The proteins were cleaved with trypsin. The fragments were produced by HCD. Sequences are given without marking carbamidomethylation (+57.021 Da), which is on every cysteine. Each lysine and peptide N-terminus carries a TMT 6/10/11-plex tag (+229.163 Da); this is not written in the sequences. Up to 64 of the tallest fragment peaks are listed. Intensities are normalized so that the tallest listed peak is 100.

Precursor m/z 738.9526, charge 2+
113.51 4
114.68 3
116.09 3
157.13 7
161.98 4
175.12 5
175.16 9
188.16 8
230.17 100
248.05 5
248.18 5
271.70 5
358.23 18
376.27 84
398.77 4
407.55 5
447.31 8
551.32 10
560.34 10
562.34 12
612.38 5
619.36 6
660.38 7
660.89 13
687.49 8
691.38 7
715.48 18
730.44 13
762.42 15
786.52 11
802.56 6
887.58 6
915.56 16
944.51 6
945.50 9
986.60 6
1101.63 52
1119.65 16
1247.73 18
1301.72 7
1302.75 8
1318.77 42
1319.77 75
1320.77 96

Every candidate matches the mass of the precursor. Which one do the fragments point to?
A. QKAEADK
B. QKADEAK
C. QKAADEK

A; QKAEADK.

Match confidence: almost certain
Fragment annotation:
230.17	tag ion
376.27	y1
1101.63	b6
358.23	b1
715.48	b2
915.56	b4
762.42	y5
730.44	prec-NH3 2+
562.34	y3
786.52	b3
551.32	b6 2+
560.34	y6 2+
687.49	a2
691.38	y4
986.60	b5